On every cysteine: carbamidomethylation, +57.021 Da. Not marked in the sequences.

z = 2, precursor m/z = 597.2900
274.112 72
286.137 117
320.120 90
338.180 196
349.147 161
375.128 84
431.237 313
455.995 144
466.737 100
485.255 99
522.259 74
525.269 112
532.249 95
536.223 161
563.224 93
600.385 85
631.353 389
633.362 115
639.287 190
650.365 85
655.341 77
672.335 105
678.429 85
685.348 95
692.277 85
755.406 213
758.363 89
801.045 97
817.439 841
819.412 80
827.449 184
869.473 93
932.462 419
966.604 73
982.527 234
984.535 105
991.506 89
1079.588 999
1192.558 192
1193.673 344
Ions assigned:
431.237 y3
631.353 y5
817.439 y6
932.462 y7
466.737 y7(2+)
563.224 b5
338.180 int(SLH)
Likeliest peptide: GGFDWSLHFK [probable]
PTMs: none | Formula: C58H76N14O14 | Calculated mass: 1192.5665 Da | Precursor error: -0.9 ppm | Backbone bonds with an ion: 4 of 9 | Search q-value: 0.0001 | Protein: Polypeptide N-acetylgalactosaminyltransferase 16 (GALNT16, Q8N428) | Organism: Homo sapiens | Order taken from the database: G1-F3, S6-L7, H8-K10

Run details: The sample comes from Homo sapiens. The proteins had been digested by trypsin. Tandem mass spectra were obtained on timsTOF Pro. The peak lists were processed by MaxQuant, which moves fragments of known charge to their 1+ m/z.